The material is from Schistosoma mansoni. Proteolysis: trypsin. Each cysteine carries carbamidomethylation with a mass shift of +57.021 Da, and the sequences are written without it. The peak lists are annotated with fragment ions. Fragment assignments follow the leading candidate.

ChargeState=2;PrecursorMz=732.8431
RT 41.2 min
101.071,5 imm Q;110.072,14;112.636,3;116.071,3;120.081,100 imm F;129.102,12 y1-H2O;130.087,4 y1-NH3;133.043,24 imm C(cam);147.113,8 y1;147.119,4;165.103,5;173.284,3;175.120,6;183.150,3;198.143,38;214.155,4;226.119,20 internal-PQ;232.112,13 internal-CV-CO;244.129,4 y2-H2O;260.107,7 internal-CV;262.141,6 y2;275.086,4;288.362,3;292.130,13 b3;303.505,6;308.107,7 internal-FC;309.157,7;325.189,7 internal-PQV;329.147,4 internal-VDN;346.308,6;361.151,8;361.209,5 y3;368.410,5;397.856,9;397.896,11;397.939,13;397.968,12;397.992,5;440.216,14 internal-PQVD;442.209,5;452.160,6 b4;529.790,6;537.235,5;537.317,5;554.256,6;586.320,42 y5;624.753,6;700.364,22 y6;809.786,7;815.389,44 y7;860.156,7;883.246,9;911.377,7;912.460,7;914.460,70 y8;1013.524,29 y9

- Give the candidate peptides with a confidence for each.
  SGFCVVDNPQVDK, confident